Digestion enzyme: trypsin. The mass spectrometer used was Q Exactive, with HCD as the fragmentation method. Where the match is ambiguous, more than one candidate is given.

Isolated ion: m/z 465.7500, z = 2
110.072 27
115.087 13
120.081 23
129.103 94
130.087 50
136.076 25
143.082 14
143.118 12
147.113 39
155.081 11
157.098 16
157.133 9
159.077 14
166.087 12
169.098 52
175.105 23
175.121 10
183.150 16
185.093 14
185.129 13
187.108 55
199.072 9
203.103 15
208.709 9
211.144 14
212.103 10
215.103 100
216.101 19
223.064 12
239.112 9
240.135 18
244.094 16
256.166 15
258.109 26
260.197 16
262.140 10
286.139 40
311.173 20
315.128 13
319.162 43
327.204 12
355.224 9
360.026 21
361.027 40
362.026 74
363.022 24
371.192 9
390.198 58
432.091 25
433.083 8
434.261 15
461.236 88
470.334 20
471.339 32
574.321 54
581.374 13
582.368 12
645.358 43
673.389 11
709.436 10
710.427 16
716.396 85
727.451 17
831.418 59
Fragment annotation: 147.113 -> y1, 262.140 -> y2, 319.162 -> y3, 390.198 -> y4, 461.236 -> y5, 574.321 -> y6, 645.358 -> y7, 716.396 -> y8, 831.418 -> y9, 215.103 -> b2, 286.139 -> b3, 129.103 -> y1-H2O, 130.087 -> y1-NH3, 187.108 -> a2, 115.087 -> int AA-CO, 143.082 -> int AA, 157.133 -> int AI-CO, 185.129 -> int AI, 244.094 -> int AGD, 256.166 -> int AAI, 258.109 -> int DAA, 315.128 -> int AAGD, 327.204 -> int AAIA, 371.192 -> int DAAI
Candidate: VDAAIAAGDK (99%)
Bond coverage: 9 of 9
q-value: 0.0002
Residues the ladder does not order: none